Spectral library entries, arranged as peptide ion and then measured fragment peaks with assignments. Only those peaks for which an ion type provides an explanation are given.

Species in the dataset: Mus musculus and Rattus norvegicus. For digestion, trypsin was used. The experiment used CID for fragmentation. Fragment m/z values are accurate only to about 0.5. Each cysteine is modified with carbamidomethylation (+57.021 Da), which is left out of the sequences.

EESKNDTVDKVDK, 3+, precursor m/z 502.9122
262.16	4	y2
352.26	8	y6²⁺ or b6²⁺
361.20	12	y3
393.73	26	b7-H2O²⁺ or y7-H2O²⁺
402.76	85	y7²⁺ or b7²⁺
459.99	14	y12³⁺ or y8²⁺
517.33	10	y9²⁺
570.28	6	b5-H2O
581.36	7	y10²⁺
586.33	16	y5-H2O
604.30	84	y5
605.45	12	y5 M+1
624.94	57	y11²⁺
671.86	100	b12-H2O²⁺
680.85	54	b12²⁺
685.25	61	b6-H2O
686.38	7	b6-H2O M+1
703.45	36	y6
704.56	6	y6 M+1
786.30	18	b7-H2O or y7-H2O
How sure: firm

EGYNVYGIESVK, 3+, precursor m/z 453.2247
135.96	15	Y immonium
316.75	11	y6²⁺
322.13	11	a3
354.62	11	b6-H2O²⁺
398.16	47	y7²⁺
462.23	27	y4
463.42	2	y4 M+1
464.23	13	b4
545.21	34	b5-H2O
563.20	53	b5
575.23	10	y5
632.35	100	y6
633.40	2	y6 M+1
726.21	3	b6
783.38	4	b7
795.42	22	y7
How sure: firm

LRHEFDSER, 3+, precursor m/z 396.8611
120.03	15	F immonium
175.08	25	y1
204.16	8	b3²⁺
253.19	18	b2-NH3
268.61	28	b4²⁺
270.27	22	b2
304.15	10	y2
327.23	9	y5²⁺
342.31	45	b5²⁺
407.26	50	b3
408.28	6	b3 M+1
443.27	11	b7²⁺
506.20	100	y4
507.11	16	y4 M+1
536.32	39	b4
537.35	8	b4 M+1
538.41	11	y8²⁺
653.32	31	y5
782.34	7	y6
How sure: firm

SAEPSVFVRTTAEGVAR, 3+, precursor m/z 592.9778
288.12	3	b3
497.47	25	y14³⁺
530.50	4	y10²⁺
602.31	3	y6
604.03	12	y11²⁺
653.66	3	y12²⁺
696.87	2	y13²⁺
745.66	100	y14²⁺
801.13	5	y15-H2O²⁺
810.16	22	y15²⁺
How sure: firm

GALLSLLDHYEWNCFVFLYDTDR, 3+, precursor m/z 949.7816
391.22	20	y3
488.20	20	y4-H2O
506.21	61	y4
669.32	81	y5
756.72	38	b13²⁺
764.41	21	y6-H2O
782.41	66	y6
818.75	77	y12²⁺
837.17	94	b14²⁺
910.87	52	b15²⁺
1028.61	49	y8
1033.76	89	b17²⁺
1090.64	100	y16²⁺
1171.88	75	b19²⁺
1212.71	26	b11
1280.03	43	b21²⁺
1303.90	23	y20²⁺
1398.79	19	b12
How sure: firm

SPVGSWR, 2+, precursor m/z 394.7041
157.04	12	a2 or y1-H2O
175.06	2	y1
185.06	13	b2
266.12	7	b3-H2O
284.09	14	b3
293.59	6	y5-H2O²⁺
302.65	11	y5²⁺
341.14	4	b4
351.16	50	y6²⁺
361.21	4	y2
448.22	14	y3
487.15	4	y4-H2O
505.23	100	y4
604.26	43	y5
605.17	2	y5 M+1
How sure: firm